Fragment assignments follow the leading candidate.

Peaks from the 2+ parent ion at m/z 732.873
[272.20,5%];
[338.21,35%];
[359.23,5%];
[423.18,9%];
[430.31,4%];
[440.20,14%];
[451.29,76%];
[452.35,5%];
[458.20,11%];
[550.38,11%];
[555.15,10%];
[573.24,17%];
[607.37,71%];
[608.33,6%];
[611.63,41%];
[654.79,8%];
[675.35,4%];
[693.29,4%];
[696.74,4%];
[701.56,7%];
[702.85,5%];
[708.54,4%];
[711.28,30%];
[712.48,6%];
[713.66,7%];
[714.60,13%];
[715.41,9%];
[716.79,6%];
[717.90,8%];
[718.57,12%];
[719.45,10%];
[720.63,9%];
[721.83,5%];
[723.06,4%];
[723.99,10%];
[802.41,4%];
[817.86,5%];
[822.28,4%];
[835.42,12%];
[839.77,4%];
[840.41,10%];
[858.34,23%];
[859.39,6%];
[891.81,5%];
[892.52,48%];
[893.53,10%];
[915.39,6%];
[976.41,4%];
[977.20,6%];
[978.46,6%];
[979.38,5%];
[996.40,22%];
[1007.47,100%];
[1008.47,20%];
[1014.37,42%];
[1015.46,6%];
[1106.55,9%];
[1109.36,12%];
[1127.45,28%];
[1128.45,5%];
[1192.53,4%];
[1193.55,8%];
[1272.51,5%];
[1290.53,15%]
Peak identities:
- 1007.47: y9
- 451.29: y3
- 607.37: y5
- 892.52: y8
- 1014.37: b11
- 338.21: y2
- 711.28: b8-H2O
- 1127.45: b12
- 858.34: b9
- 996.40: b11-H2O
- 1008.47: y9 isotope
- 573.24: b6
- 1290.53: b13
- 440.20: b5-H2O
- 835.42: y7
- 458.20: b5
- 550.38: y4
- 840.41: b9-H2O
- 723.99: prec-H2O 2+
- 555.15: b6-H2O
- 893.53: y8 isotope
- 1106.55: y10
- 654.79: y12 2+
- 1193.55: y11
- 608.33: y5 isotope
- 859.39: b9 isotope
- 1015.46: b11 isotope
- 915.39: b10
- 452.35: y3 isotope
- 1128.45: b12 isotope
- 272.20: b3
- 1272.51: b13-H2O
- 359.23: b4
- 430.31: a5
Assignment: GVDSVDGVEGVLYR, probability 99%
Matched intensity: 75% | Bonds covered: 11 of 13 | From protein: NAD(P)H dehydrogenase (quinone) (KIW84_074328, A0A9D4ZWQ6) | Position in protein: 83-96 | Order not shown by the fragments: G1-V2, V8-E9

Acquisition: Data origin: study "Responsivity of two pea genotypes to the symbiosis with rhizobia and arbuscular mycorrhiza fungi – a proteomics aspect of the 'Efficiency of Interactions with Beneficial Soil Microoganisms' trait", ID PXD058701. Source organism: Lathyrus oleraceus. Sample conditions: strain: k-3358 (low responsive); material: root; treatment: non-inoculated control; time: 4 weeks growth; medium: non-sterile soil. The proteins were cleaved with trypsin. How were the spectra acquired? On LTQ Orbitrap, using CID. Fragment masses are of low resolution, good to about 0.5 m/z.